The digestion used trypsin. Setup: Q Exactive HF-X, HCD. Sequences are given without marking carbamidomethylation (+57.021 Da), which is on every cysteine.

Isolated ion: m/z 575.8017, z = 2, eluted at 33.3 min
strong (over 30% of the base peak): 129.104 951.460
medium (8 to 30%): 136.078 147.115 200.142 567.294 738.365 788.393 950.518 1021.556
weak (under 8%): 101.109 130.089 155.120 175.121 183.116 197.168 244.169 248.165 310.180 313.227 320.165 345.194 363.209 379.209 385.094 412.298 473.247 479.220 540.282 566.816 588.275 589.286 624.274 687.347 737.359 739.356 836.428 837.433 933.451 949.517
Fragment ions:
147.115: y1
310.180: y2
473.247: y3
588.275: y4
687.347: y5
788.393: y6
951.460: y7
540.282: y8++
200.142: b2
363.209: b3
129.104: y1-H2O
130.089: y1-NH3
933.451: y7-H2O
183.116: b2-NH3
345.194: b3-H2O
479.220: internal YTVD
101.109: immonium K
136.078: immonium Y
Candidate peptides:
- AKYTVDYYK [confident, 99%]
Formula: C55H79N11O16; Matched intensity: 72%; Cleavages seen: 8 of 8; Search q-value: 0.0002; Source protein: Pyruvate carboxylase (RAK27_16805, A0AAW9K6R5); Residues: 682-690; Organism: Carnobacterium maltaromaticum; Stretches of unproven order: none